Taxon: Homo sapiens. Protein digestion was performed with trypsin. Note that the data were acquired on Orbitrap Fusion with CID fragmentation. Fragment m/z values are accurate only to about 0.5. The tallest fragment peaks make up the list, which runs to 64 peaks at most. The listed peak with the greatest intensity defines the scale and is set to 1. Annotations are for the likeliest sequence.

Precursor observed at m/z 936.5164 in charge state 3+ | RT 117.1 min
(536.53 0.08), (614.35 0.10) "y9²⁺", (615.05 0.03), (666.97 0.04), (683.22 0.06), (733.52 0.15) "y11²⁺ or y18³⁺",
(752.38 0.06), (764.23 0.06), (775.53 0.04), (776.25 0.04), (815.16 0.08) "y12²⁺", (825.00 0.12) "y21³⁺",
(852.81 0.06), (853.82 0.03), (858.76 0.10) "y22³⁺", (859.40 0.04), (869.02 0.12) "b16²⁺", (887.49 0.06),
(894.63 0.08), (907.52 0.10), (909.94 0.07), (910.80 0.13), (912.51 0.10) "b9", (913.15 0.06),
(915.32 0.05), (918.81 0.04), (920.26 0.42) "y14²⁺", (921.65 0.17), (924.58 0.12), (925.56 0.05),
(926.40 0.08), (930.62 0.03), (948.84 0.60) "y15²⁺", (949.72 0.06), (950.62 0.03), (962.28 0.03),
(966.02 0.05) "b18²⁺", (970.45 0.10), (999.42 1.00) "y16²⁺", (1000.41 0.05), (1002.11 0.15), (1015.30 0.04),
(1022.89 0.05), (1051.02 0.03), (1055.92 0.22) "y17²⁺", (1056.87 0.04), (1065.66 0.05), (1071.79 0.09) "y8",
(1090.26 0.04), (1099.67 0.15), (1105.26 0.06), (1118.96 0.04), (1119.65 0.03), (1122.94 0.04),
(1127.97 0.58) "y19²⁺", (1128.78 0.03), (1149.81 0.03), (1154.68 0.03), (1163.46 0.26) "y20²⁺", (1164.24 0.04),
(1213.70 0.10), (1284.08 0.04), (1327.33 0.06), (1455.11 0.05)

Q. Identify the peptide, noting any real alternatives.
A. FSTFAGSITGPLYTHRPPITISSK(tmt)
ID confidence: very high
Also possible: none

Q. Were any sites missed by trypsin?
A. Zero.